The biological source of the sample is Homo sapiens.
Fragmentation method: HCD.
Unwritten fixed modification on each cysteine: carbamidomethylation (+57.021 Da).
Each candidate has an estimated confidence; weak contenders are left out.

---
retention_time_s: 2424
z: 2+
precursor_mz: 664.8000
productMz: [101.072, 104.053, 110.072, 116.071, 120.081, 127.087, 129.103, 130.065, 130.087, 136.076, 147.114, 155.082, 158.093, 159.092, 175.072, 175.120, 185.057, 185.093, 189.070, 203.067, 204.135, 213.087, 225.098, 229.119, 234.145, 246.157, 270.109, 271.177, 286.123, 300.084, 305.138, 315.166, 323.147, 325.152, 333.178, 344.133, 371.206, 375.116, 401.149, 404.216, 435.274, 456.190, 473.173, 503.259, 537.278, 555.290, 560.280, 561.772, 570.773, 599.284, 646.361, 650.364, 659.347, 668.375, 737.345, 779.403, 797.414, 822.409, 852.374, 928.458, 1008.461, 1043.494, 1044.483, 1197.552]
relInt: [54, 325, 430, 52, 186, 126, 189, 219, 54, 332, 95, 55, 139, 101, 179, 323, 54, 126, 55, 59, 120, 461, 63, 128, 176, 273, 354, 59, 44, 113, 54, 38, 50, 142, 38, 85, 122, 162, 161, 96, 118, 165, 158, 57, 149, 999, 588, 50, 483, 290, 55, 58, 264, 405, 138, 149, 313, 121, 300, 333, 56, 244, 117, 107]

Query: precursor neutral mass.
Computed: 1327.585 Da. Method: (m/z − 1.00728) × 2.

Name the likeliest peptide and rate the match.
MGPDMELPSHSK (90%)

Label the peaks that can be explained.
M immonium: 104.053
H immonium: 110.072
internal GP-CO: 127.087
y1-H2O: 129.103
y1-NH3: 130.087
y1: 147.114
internal GP: 155.082
internal PS: 185.093
b2: 189.070
internal PD: 213.087
internal SH: 225.098
y2: 234.145
internal GPD: 270.109
b3: 286.123
y3: 371.206
b4: 401.149
internal PDME: 473.173
y5-H2O: 537.278
y5: 555.290
y10-H2O++: 561.772
y10++: 570.773
y11++: 599.284
y6-H2O: 650.364
y6: 668.375
y7-H2O: 779.403
y7: 797.414
y8: 928.458
y9: 1043.494
y11: 1197.552

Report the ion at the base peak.
m/z 555.290 is labelled y5, which refers to the last 5 residues (PSHSK), charge 1+.

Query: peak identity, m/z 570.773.
You are looking at y10++ at m/z 570.773, which corresponds to the last 10 residues (PDMELPSHSK), charge 2+.

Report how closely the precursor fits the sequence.
Error in ppm: -3.5 (calculated m/z 664.8023).